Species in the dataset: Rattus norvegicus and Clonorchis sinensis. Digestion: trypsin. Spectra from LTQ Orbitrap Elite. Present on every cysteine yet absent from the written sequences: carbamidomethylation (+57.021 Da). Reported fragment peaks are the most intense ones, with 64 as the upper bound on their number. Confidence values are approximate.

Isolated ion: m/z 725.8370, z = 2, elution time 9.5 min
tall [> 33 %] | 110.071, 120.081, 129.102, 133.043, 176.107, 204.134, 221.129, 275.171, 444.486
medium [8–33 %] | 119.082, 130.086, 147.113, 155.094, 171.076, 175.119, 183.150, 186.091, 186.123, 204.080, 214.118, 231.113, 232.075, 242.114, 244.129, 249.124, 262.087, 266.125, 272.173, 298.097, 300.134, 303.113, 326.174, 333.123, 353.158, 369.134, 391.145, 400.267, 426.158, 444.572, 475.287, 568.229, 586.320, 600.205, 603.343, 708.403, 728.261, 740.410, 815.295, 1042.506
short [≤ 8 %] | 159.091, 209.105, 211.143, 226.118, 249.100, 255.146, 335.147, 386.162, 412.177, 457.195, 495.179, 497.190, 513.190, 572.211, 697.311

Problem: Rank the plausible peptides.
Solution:
- FTCAACHQSLAGK	99%

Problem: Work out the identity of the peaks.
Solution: 147.113 [y1 +K], 204.134 [y2 +G], 275.171 [y3 +A], 475.287 [y5 +SL], 603.343 [y6 +Q], 740.410 [y7 +H], 1042.506 [y10 +AAC], 249.124 [b2 +FT], 129.102 [y1-H2O], 130.086 [y1-NH3], 186.123 [y2-H2O], 586.320 [y6-NH3], 231.113 [b2-H2O], 391.145 [b3-H2O], 221.129 [a2], 303.113 [int(CAA)], 333.123 [int(TCA)], 335.147 [int(HQS-H2O)], 353.158 [int(HQS)], 369.134 [int(ACH)], 426.158 [int(CHQ)], 497.190 [int(ACHQ)], 513.190 [int(CHQS)], 110.071 [Imm-H], 120.081 [Imm-F], 133.043 [Imm-C(cam)]

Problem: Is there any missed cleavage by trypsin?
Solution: No missed cleavages.